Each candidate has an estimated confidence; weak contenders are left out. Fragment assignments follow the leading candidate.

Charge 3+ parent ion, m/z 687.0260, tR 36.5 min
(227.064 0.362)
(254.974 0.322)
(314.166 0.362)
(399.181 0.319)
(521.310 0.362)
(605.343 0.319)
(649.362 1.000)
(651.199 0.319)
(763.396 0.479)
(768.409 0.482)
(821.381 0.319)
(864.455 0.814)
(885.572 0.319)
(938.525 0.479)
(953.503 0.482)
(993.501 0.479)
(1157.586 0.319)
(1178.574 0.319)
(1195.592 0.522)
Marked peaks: 521.310 [y5] | 605.343 [b6] | 649.362 [y7] | 763.396 [y8] | 768.409 [b7] | 864.455 [y9] | 938.525 [b9] | 993.501 [y10] | 1178.574 [y12] | 1195.592 [b11]
Sequence: IPLSHGYLGQETNGAGGLFK
Estimated confidence: 0.90
Modified residues: none | Error: +1.3 ppm | Bond coverage: 9 of 19 | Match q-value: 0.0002 | Protein: 6-phospho-beta-glucosidase (chbF, P17411) | Location: 102-121 | Neutral mass: 2058.056 Da

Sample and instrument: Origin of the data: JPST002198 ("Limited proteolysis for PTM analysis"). Protease for the digest: trypsin. Source instrument: TripleTOF 5600.